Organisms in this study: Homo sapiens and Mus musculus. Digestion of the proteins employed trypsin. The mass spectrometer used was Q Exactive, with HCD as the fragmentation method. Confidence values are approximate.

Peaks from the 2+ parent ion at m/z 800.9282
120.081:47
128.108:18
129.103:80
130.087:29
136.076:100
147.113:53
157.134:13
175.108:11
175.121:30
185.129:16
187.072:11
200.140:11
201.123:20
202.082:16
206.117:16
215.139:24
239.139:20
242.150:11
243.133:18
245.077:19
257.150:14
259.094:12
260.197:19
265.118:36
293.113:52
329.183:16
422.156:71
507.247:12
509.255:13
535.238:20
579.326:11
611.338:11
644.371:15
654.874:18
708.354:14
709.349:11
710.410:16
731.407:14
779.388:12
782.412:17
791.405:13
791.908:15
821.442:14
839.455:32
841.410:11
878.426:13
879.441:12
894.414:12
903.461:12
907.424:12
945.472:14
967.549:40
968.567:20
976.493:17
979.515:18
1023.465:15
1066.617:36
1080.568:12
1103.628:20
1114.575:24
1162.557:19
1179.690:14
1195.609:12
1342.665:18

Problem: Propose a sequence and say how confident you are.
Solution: YEEIVKEVSTYIK (99%)

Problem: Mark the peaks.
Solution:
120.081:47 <none>
128.108:18 <none>
129.103:80 <y1-H2O>
130.087:29 <y1-NH3>
136.076:100 <imm(Y)>
147.113:53 <y1>
157.134:13 <none>
175.108:11 <none>
175.121:30 <none>
185.129:16 <none>
187.072:11 <none>
200.140:11 <none>
201.123:20 <none>
202.082:16 <none>
206.117:16 <none>
215.139:24 <internal-EI-CO>
239.139:20 <none>
242.150:11 <none>
243.133:18 <internal-EI>
245.077:19 <none>
257.150:14 <none>
259.094:12 <internal-EE>
260.197:19 <y2>
265.118:36 <a2>
293.113:52 <b2>
329.183:16 <none>
422.156:71 <b3>
507.247:12 <a4>
509.255:13 <none>
535.238:20 <b4>
579.326:11 <none>
611.338:11 <y5>
644.371:15 <none>
654.874:18 <y11 2+>
708.354:14 <none>
709.349:11 <none>
710.410:16 <y6>
731.407:14 <none>
779.388:12 <none>
782.412:17 <none>
791.405:13 <none>
791.908:15 <none>
821.442:14 <y7-H2O>
839.455:32 <y7>
841.410:11 <none>
878.426:13 <none>
879.441:12 <none>
894.414:12 <none>
903.461:12 <none>
907.424:12 <none>
945.472:14 <none>
967.549:40 <y8>
968.567:20 <none>
976.493:17 <none>
979.515:18 <none>
1023.465:15 <none>
1066.617:36 <y9>
1080.568:12 <none>
1103.628:20 <none>
1114.575:24 <none>
1162.557:19 <none>
1179.690:14 <y10>
1195.609:12 <none>
1342.665:18 <none>

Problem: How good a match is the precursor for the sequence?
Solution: Calculated m/z: 800.9271; error: +1.4 ppm.

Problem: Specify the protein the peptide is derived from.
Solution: Elongation factor 1-alpha 1 (EEF1A1, P68104, Homo sapiens), residues 167 to 179; the same sequence is also encoded elsewhere (other genes: 2).